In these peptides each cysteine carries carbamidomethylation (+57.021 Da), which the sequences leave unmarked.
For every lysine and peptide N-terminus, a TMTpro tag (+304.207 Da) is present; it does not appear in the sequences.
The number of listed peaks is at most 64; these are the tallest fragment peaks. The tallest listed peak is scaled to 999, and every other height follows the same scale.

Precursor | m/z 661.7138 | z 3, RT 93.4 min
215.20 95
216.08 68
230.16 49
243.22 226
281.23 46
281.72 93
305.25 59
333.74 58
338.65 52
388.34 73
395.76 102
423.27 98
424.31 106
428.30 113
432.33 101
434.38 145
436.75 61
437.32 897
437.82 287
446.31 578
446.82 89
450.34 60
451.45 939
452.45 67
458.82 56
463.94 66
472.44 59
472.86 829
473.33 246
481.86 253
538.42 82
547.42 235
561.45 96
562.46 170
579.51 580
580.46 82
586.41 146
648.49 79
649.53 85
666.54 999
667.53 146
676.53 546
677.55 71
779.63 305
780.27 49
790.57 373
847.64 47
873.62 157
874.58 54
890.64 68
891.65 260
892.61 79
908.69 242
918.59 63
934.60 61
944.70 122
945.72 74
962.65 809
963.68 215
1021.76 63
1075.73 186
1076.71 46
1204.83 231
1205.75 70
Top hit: ELENTALELSQK
Confidence in the match: 99%
Chemical formula: C74[13C]14H149N17[15N]4O29; Monoisotopic mass: 1982.1181 Da; Backbone bonds with an ion: 10 of 11; Source protein: Golgin subfamily A member 4 (GOLGA4, Q13439); Position in protein: 984-995
Fragment ions:
y3	666.54
y1	451.45
b6-H2O^2	472.86
b6	962.65
y2	579.51
b3	676.53
b4	790.57
y4	779.63
b5 or y5-NH3	891.65
b6^2	481.86
y5	908.69
b2	547.42
b8	1204.83
b6 iso1	963.68
b7	1075.73
y2-NH3	562.46
b5-H2O	873.62
y3 iso1	667.53
b1	434.38
y2-H2O	561.45
y3-NH3	649.53
y2 iso1	580.46
b3 iso1	677.55
b8 iso1	1205.75
y5-H2O	890.64
y1 iso1	452.45
y6	1021.76
y3^2	333.74
b7 iso1	1076.71

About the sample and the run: Derived from Homo sapiens. The protein sample was treated with trypsin for digestion. These are HCD spectra acquired on Orbitrap Eclipse. Fragment m/z values are accurate only to about 0.5.